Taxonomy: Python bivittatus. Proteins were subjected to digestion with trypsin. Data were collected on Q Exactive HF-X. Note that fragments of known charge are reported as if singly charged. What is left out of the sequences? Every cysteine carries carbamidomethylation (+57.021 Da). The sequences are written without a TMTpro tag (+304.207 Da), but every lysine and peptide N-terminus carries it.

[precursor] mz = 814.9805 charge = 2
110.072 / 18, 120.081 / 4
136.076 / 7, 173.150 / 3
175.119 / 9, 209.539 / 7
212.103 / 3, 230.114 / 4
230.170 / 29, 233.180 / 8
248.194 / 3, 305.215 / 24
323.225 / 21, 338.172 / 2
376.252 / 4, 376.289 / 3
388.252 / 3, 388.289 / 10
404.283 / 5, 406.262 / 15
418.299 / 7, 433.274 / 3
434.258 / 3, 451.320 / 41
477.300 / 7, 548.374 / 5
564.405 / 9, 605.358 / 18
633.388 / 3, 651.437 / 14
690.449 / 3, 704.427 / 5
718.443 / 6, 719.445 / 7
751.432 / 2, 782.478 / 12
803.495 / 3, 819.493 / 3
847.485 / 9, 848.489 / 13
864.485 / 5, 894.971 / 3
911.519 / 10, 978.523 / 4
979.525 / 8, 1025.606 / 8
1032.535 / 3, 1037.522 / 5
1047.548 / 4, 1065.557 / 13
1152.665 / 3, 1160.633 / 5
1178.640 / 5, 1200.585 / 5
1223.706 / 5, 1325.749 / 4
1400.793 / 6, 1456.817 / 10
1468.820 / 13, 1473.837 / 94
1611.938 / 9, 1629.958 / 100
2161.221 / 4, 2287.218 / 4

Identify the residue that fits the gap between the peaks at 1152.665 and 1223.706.
Delta = 71.041; match: alanine (A) (residue mass 71.037).

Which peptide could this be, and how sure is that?
TAQLEMSLK, probability 0.99

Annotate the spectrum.
y1 = 451.32; y2 = 564.41; y3 = 651.44; y4 = 782.48; y5 = 911.52; y7 = 1152.67; y8 = 1223.71; b1 = 406.26; b2 = 477.30; b3 = 605.36; b4 = 718.44; b5 = 847.49; b6 = 978.52; b7 = 1065.56; b8 = 1178.64; b7-H2O = 1047.55; b8-H2O = 1160.63; a4 = 690.45; a5 = 819.49; cleaved tag = 305.22

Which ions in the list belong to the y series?
y1, y2, y3, y4, y5, y7 and y8.

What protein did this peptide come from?
Plectin isoform X1 (LOC103048428, A0A9F3QTW4), residues 1589 to 1597.

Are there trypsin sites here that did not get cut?
Zero.

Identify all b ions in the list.
b1, b2, b3, b4, b5, b6, b7 and b8.